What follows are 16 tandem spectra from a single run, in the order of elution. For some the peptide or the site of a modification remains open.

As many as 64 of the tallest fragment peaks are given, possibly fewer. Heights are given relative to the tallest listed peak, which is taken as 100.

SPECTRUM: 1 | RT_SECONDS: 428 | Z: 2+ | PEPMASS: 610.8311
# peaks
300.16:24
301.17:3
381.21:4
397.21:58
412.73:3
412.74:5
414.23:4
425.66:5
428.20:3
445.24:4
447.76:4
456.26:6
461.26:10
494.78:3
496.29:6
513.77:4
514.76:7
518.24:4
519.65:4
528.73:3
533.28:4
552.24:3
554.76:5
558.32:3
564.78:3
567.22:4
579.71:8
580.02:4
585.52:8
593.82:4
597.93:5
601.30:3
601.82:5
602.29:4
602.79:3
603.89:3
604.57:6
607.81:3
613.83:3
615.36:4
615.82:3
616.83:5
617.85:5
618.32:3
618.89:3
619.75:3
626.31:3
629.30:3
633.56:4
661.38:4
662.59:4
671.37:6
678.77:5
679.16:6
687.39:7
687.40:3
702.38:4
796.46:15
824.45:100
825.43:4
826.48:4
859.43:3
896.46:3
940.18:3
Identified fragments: 300.16 [y3+ +PPS] | 397.21 [y4+ +P] | 896.46 [y9+] | 687.40 [b7+] | 824.45 [b8+ +H] | 412.73 [b8++] | 461.26 [b9++ +P] | 796.46 [a8+] | 601.82 [parent-H2O++]
Sequence: RPAPPPAHPPPS
Estimated confidence: 0.85
Close rivals: none of these, probability 0.15
Theoretical neutral mass: 1219.6462 Da
From protein: Coiled-coil-helix-coiled-coil-helix domain containing 10 (Chchd10, Q7TNL9)
Location: 15-26
Observed mass: 1219.648 Da
Stretches of unproven order: R1-A3, P4-A7, P10-S12

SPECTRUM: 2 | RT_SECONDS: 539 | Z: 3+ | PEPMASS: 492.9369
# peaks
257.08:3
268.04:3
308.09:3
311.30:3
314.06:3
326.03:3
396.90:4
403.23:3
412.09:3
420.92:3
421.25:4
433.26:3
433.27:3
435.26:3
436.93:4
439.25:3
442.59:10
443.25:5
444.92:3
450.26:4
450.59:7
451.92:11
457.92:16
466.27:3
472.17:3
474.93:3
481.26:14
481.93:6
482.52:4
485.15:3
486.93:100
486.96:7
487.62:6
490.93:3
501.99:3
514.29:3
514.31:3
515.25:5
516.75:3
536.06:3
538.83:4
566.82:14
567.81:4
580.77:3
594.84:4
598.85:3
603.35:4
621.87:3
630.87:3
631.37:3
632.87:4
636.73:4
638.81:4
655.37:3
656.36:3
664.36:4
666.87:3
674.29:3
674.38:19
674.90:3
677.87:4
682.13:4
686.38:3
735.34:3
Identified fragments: 443.25 [b4+] | 514.29 [b5+ +A] | 486.93 [parent-H2O+++]
Sequence: ESLIAEIILVDDF
Estimated confidence: 0.60
Close rivals: none of these, probability 0.40
Observed mass: 1475.789 Da

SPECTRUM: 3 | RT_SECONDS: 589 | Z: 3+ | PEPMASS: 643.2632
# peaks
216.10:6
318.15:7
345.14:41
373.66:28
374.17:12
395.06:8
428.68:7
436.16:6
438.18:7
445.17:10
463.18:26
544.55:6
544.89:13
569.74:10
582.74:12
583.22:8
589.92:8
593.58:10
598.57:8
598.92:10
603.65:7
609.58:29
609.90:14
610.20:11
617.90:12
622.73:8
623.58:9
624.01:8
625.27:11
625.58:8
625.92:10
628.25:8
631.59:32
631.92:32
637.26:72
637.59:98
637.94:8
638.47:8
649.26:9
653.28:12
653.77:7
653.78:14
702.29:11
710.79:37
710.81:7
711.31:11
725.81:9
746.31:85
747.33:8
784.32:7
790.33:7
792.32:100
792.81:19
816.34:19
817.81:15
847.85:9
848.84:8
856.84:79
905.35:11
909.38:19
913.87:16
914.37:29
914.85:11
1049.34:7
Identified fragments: 649.26 [y5+] | 746.31 [y6+ +P] | 373.66 [y6++] | 909.38 [y7+ +Y] | 653.28 [y11++] | 710.79 [y12++ +D] | 792.32 [y13++ +Y] | 856.84 [y14++ +E] | 913.87 [y15++ +N] | 609.58 [y15+++] | 216.10 [b2+ +TN] | 345.14 [b3+ +E] | 816.34 [b14++] | 847.85 [y14-H2O++] | 905.35 [y15-NH3++] | 582.74 [b10-H2O++] | 583.22 [b10-NH3++] | 637.26 [parent-H2O+++] | 637.59 [parent-NH3+++] | 653.78 [y11++ isotope] | 914.37 [y15++ isotope]
Sequence: TNEYDGHTTYPSHQYD
Estimated confidence: 0.99
Close rivals: none found
Theoretical neutral mass: 1926.7656 Da
From protein: Flavin reductase (NADPH) (Blvrb, Q923D2)
Location: 191-206
Observed mass: 1926.768 Da
Stretches of unproven order: G6-T9, S12-Q14, Y15-D16

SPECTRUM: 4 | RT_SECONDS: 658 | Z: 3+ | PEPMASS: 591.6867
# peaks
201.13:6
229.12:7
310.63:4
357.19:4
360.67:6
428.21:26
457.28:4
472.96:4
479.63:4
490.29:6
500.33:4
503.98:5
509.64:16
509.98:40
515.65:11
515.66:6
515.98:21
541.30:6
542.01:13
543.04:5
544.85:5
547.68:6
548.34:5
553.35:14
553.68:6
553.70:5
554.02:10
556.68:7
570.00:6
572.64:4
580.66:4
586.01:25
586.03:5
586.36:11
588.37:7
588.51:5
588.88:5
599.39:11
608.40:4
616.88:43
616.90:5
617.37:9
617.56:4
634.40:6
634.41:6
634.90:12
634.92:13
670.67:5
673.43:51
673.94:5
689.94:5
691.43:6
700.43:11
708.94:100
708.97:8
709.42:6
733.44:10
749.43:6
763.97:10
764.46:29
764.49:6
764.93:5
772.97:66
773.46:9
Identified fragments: 733.44 [y6+] | 544.85 [y9++ +KVK] | 588.37 [y10++ +S] | 616.88 [y11++ +G] | 673.43 [y12++ +L] | 708.94 [y13++ +A] | 472.96 [y13+++] | 772.97 [y14++ +Q] | 515.65 [y14+++] | 553.35 [y15+++ +L] | 229.12 [b2+ +DL] | 428.21 [b4+ +QA] | 541.30 [b5+ +L] | 700.43 [y13-NH3++] | 763.97 [y14-H2O++] | 764.46 [y14-NH3++] | 586.01 [parent-NH3+++]
Sequence: DLQALGSKVKAQKKKM
Estimated confidence: 0.90
Close rivals: none found
Theoretical neutral mass: 1772.0342 Da
From protein: All-trans-retinol 13,14-reductase (Retsat, Q64FW2)
Location: 594-609
Observed mass: 1772.038 Da
Stretches of unproven order: K8-K10, A11-M16

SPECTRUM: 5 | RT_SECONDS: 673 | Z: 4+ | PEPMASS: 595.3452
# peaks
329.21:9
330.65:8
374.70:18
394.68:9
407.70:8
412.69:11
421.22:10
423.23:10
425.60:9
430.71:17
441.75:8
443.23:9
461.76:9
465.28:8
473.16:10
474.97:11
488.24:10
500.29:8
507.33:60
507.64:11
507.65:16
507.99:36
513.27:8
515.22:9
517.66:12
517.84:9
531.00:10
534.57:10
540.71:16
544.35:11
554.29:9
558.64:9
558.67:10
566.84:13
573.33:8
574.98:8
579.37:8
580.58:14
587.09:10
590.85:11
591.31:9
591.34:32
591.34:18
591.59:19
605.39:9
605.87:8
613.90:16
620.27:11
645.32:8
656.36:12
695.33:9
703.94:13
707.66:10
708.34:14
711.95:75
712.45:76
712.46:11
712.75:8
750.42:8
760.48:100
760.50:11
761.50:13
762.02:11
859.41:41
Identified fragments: 329.21 [y6++] | 613.90 [y11++] | 711.95 [y13++ +PV] | 474.97 [y13+++] | 760.48 [y14++ +P] | 507.33 [y14+++] | 534.57 [y19++++] | 859.41 [b7+] | 605.39 [y11-NH3++] | 421.22 [b7-H2O++] | 590.85 [parent-H2O++++] | 488.24 [internal KEET] | 712.45 [y13++ isotope]
Sequence: DKKEETQPPVALKKEGIRRVG
Estimated confidence: 0.60
Close rivals: none of these, probability 0.40
Observed mass: 2377.352 Da

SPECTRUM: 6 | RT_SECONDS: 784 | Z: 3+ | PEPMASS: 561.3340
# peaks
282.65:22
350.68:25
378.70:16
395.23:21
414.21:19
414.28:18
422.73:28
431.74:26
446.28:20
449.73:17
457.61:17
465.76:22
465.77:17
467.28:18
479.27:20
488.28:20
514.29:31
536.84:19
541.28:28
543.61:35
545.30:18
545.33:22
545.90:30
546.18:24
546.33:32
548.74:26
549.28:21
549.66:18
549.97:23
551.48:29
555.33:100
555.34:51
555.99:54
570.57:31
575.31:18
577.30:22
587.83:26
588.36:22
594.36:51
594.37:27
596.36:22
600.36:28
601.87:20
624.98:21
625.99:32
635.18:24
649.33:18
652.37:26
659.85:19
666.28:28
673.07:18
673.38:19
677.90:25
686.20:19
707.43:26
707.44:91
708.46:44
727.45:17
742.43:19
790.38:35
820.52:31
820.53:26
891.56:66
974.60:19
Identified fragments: 395.23 [y3+ +TFK] | 594.36 [y5+ +AK] | 707.44 [y6+ +I] | 820.53 [y7+ +I] | 891.56 [y8+ +A] | 446.28 [y8++] | 545.33 [y10++ +PT] | 677.90 [y12++ +HQ] | 488.28 [b9++] | 974.60 [y9-H2O+] | 600.36 [y11-H2O++] | 575.31 [b5-H2O+] | 422.73 [b8-H2O++] | 479.27 [b9-H2O++] | 555.33 [parent-H2O+++]
Sequence: QAKHQPTAIIAKTFK
Estimated confidence: 0.99
Close rivals: none found
Theoretical neutral mass: 1680.9675 Da
From protein: Transketolase (Tkt, P40142)
Location: 230-244
Observed mass: 1680.980 Da
Stretches of unproven order: Q1-K3, H4-Q5, P6-T7, A11-K12, T13-K15

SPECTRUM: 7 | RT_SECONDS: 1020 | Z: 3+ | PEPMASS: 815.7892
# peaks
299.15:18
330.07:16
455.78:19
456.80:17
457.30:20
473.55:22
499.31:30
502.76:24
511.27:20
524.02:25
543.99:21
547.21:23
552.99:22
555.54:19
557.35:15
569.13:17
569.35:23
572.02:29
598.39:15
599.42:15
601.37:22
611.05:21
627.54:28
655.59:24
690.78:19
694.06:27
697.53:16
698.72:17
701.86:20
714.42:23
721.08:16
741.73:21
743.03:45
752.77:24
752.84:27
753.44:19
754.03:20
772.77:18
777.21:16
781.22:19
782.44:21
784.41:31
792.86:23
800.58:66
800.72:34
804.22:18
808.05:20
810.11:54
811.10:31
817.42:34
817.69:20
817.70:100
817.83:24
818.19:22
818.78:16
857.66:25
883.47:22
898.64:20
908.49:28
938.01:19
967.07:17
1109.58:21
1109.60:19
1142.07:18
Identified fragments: 784.41 [y7+] | 883.47 [y8+ +V] | 1109.60 [y20++] | 456.80 [b8++] | 810.11 [parent-NH3+++]
Sequence: ARPKIKAFLSSPEHVNRPINGN
Estimated confidence: 0.60
Close rivals: none of these, probability 0.40
Observed mass: 2444.346 Da

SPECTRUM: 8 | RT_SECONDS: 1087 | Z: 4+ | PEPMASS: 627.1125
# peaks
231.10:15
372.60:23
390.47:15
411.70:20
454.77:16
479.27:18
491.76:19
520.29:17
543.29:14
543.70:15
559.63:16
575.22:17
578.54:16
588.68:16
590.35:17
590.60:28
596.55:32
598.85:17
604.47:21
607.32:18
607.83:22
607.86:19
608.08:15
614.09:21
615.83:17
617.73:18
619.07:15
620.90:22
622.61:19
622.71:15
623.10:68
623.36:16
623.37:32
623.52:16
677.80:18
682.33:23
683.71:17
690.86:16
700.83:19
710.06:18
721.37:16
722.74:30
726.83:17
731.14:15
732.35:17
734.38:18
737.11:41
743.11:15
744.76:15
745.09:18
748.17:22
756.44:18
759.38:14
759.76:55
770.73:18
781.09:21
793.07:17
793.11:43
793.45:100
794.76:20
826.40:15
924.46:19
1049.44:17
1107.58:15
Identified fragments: 607.32 [y5+] | 1107.58 [y10+] | 793.11 [y22+++] | 607.86 [b11++] | 598.85 [b11-H2O++] | 622.61 [parent-H2O++++] | 793.45 [y22+++ isotope]
Sequence: KTLVTRTQGTKIASDGLKGRVFE
Estimated confidence: 0.60
Close rivals: none of these, probability 0.40
Observed mass: 2504.421 Da

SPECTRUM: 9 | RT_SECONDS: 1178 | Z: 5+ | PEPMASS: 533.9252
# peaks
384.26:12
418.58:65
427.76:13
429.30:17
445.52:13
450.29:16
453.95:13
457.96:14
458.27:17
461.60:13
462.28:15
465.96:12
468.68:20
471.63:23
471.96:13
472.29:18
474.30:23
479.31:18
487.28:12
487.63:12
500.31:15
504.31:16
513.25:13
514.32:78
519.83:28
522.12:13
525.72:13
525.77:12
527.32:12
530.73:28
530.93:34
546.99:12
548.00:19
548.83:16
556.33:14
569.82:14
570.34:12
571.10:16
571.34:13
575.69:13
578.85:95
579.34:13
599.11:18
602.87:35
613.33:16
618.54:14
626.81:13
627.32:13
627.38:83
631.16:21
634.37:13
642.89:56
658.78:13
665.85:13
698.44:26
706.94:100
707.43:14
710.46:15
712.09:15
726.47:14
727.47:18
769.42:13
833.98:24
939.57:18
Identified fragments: 474.30 [y4+] | 450.29 [y8++] | 514.32 [y10++ +AG] | 627.38 [y12++ +PE] | 418.58 [y12+++] | 458.27 [b4+] | 578.85 [b10++] | 642.89 [b11++ +K] | 706.94 [b12++ +K] | 471.63 [b12+++] | 546.99 [b14+++ +PE] | 726.47 [y6-NH3+] | 939.57 [y9-NH3+] | 769.42 [b7-NH3+] | 634.37 [b11-NH3++] | 472.29 [internal TRTL]
Sequence: [+42.0106]-SKLSRATRTLKKPEAGGVIRSIVR
Estimated confidence: 0.90
Close rivals: none found
Theoretical neutral mass: 2664.5875 Da
From protein: Large ribosomal subunit protein uL11m (Mrpl11, Q9CQF0)
Location: 2-25
Observed mass: 2664.590 Da
Stretches of unproven order: S1-S4, R5-L10, P13-E14, A15-G16, G17-R20, S21-R24

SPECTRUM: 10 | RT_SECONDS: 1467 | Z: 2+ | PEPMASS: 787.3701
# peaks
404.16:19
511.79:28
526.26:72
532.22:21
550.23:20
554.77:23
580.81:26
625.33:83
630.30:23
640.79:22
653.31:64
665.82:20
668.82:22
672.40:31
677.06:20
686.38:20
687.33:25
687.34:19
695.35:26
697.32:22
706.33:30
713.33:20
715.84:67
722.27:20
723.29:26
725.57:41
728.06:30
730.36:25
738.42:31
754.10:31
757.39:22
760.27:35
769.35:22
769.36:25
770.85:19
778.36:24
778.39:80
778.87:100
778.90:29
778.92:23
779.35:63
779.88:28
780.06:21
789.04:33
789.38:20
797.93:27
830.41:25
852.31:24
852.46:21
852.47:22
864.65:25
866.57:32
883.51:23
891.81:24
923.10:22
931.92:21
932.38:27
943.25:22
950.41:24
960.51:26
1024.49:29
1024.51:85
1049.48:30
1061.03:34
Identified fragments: 526.26 [y4+] | 625.33 [y5+ +V] | 738.42 [y6+ +L] | 852.46 [y7+ +N] | 1024.51 [y9+ +GD] | 550.23 [b7+] | 722.27 [b9+ +GD] | 653.31 [b14++] | 706.33 [y14-H2O++] | 532.22 [b7-H2O+] | 932.38 [b11-NH3+] | 778.36 [parent-H2O++] | 778.87 [parent-NH3++]
Sequence: GSGGGSFGDNLVTRSY
Estimated confidence: 0.90
Close rivals: none found
Theoretical neutral mass: 1572.7168 Da
Observed mass: 1572.726 Da
Stretches of unproven order: G1-F7, G8-D9, T13-R14, S15-Y16

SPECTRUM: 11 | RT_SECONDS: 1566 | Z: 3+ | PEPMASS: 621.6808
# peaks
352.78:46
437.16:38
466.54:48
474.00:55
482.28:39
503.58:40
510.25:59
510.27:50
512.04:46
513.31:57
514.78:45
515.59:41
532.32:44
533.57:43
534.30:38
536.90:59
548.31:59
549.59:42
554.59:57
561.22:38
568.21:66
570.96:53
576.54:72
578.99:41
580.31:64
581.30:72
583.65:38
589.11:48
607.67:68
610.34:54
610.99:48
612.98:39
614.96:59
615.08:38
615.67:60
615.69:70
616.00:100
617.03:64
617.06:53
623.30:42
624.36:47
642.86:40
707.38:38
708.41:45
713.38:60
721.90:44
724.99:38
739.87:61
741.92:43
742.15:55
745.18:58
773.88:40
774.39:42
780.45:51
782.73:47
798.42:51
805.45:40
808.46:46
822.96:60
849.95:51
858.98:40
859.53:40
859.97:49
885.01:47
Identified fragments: 580.31 [y5+] | 708.41 [y6+ +K] | 510.27 [b4+] | 858.98 [b14++] | 707.38 [b11-NH3++] | 849.95 [b14-H2O++] | 615.67 [parent-H2O+++] | 616.00 [parent-NH3+++]
Sequence: [-17.0265]-QLRELFEKQKFKSAQ
Estimated confidence: 0.85
Close rivals: none of these, probability 0.15
Theoretical neutral mass: 1862.0050 Da
From protein: Betaine--homocysteine S-methyltransferase 1 (Bhmt, O35490)
Location: 393-407
Observed mass: 1862.021 Da
Stretches of unproven order: Q1-E4, L5-Q9, F11-A14

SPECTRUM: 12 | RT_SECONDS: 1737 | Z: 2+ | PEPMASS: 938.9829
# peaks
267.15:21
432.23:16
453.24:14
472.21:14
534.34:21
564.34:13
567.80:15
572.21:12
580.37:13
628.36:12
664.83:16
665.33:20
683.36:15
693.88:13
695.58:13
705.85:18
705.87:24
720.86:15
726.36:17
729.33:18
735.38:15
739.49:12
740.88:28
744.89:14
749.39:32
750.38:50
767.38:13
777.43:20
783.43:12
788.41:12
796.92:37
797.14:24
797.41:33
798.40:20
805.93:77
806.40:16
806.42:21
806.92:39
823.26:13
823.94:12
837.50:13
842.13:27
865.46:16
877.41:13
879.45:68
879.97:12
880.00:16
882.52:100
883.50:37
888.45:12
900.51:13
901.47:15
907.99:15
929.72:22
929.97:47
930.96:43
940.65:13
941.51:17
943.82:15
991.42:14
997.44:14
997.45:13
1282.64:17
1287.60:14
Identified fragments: 726.36 [y6+] | 882.52 [b8+] | 1282.64 [b12+] | 705.85 [b13++ +Q] | 749.39 [b14++ +S] | 805.93 [b15++ +L] | 879.45 [b16++ +F] | 567.80 [b11-NH3++] | 740.88 [b14-NH3++] | 796.92 [b15-H2O++] | 797.41 [b15-NH3++] | 929.97 [parent-H2O++]
Sequence: ALVKRQADGPDMQSLFT
Estimated confidence: 0.90
Close rivals: none found
Theoretical neutral mass: 1875.9513 Da
From protein: Apolipoprotein A-II (Apoa2, P09813)
Location: 19-35
Observed mass: 1875.951 Da
Stretches of unproven order: A1-D8, G9-D11

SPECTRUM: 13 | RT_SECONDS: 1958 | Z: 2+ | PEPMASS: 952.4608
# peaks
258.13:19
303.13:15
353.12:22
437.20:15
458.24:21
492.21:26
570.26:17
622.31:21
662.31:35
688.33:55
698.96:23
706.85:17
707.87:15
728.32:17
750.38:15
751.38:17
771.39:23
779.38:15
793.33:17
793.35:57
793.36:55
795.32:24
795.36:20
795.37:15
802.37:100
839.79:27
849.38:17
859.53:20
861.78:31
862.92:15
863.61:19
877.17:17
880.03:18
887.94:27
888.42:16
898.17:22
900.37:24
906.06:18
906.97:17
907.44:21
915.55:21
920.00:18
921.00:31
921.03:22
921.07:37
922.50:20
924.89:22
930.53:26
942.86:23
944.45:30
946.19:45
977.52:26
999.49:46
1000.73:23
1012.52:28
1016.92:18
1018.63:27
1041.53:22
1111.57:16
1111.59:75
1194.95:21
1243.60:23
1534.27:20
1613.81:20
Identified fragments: 492.21 [y5+] | 662.31 [y7+ +GL] | 793.35 [y8+ +M] | 887.94 [y17++] | 458.24 [b4+] | 688.33 [b6+ +TE] | 802.37 [b7+ +N] | 1111.57 [b10+ +PVI] | 706.85 [b13++ +MGL] | 750.38 [b14++ +S] | 888.42 [y9-H2O+]
Sequence: [+42.0106]-STARTENPVIMGLSSQNG
Estimated confidence: 0.90
Close rivals: none found
Theoretical neutral mass: 1902.9105 Da
From protein: Probable ATP-dependent RNA helicase DDX6 (Ddx6, P54823)
Location: 2-19
Observed mass: 1902.907 Da
Stretches of unproven order: T2-R4, T5-E6, P8-I10, G12-L13, S15-G18

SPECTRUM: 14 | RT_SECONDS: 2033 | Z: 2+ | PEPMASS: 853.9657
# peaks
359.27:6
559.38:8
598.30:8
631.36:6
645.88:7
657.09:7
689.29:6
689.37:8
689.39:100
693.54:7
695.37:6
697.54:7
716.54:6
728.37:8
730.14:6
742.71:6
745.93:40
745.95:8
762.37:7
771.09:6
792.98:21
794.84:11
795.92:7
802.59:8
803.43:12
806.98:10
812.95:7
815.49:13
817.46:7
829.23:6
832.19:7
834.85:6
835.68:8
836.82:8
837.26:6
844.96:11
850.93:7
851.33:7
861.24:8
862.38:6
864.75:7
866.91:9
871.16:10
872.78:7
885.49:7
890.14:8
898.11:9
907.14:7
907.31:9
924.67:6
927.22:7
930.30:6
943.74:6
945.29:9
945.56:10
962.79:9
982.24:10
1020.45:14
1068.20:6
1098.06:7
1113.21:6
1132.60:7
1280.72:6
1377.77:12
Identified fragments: 359.27 [y3+ +IKV] | 559.38 [y5+ +SI] | 945.56 [y8+ +EEK] | 1280.72 [y11+ +STF] | 1377.77 [y12+ +P] | 689.39 [y12++] | 745.93 [y13++ +L] | 803.43 [y14++ +D] | 762.37 [b7+] | 1020.45 [b9+ +EE] | 844.96 [parent-H2O++]
Sequence: TDLPSTFEEKSIIKV
Estimated confidence: 0.99
Close rivals: none found
Theoretical neutral mass: 1705.9138 Da
From protein: Sterol carrier protein 2 (Scp2, P32020)
Location: 261-275
Observed mass: 1705.917 Da
Stretches of unproven order: S5-F7, S11-I12, I13-V15

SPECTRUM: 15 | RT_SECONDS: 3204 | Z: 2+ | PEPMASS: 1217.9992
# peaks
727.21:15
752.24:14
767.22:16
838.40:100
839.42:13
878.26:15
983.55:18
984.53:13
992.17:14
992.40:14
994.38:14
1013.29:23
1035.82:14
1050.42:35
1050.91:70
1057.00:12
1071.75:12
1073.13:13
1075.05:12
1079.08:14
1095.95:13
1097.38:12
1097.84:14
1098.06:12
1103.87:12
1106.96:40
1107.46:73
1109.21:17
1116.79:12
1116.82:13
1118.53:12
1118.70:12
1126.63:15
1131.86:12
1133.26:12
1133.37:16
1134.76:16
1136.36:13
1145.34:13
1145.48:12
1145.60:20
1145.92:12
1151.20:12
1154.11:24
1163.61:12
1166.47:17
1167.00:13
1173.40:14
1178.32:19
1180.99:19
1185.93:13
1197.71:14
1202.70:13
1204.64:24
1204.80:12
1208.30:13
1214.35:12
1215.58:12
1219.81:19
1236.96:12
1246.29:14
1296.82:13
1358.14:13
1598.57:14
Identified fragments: 838.40 [y7+] | 1204.64 [y10+ +PLR] | 767.22 [b6+] | 1013.29 [b8+ +MD] | 1050.42 [b17++] | 1106.96 [b18++ +L] | 1050.91 [b17++ isotope] | 1107.46 [b18++ isotope]
Sequence: [+42.0106]-MEDSM[+15.9949]DMDMSPLRPQNYLFG
Estimated confidence: 0.50
Close rivals: [+42.0106]-M[+15.9949]EDSMDMDMSPLRPQNYLFG, probability 0.35; none of these, probability 0.15
From protein: Nucleophosmin (Npm1, Q61937)
Location: 1-20
Observed mass: 2433.984 Da

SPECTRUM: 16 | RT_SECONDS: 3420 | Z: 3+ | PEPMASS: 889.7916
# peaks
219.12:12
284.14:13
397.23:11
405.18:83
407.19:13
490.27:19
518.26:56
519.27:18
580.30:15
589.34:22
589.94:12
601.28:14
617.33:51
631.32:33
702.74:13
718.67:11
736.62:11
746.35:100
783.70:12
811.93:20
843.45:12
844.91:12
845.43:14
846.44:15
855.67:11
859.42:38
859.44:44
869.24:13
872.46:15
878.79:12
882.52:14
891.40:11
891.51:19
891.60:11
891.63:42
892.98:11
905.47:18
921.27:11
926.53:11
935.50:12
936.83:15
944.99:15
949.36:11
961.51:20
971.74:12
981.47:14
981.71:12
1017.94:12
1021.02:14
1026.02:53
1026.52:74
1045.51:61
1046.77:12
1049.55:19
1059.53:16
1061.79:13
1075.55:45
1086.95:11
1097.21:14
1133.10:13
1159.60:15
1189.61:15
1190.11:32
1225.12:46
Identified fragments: 284.14 [y2+ +HQ] | 397.23 [y3+ +L] | 631.32 [y5+ +AY] | 746.35 [y6+ +D] | 859.44 [y7+ +L] | 1045.51 [y8+ +W] | 1026.02 [y17++] | 1075.55 [y18++ +V] | 1189.61 [y20++ +DI] | 1225.12 [y21++ +A] | 219.12 [b2+ +AF] | 405.18 [b4+ +AD] | 518.26 [b5+ +I] | 617.33 [b6+ +V] | 811.93 [b15++] | 961.51 [b17++ +WL] | 490.27 [a5+] | 589.34 [a6+] | 1026.52 [y17++ isotope] | 1190.11 [y20++ isotope]
Sequence: AFADIVYSLKESGQLWLDAYLHQ
Estimated confidence: 0.99
Close rivals: none found
Theoretical neutral mass: 2666.3381 Da
From protein: Acyl-CoA (8-3)-desaturase (Fads1, Q920L1)
Location: 425-447
Observed mass: 2666.353 Da
Stretches of unproven order: A1-F2, Y7-L15, A19-Y20, H22-Q23

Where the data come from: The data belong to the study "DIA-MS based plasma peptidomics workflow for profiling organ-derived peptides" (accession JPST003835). The biological material was derived from Mus musculus. Experimental condition: material: liver; extract: endogenous peptide extract. There was no protease digestion in this experiment. For these measurements the instrument was timsTOF HT.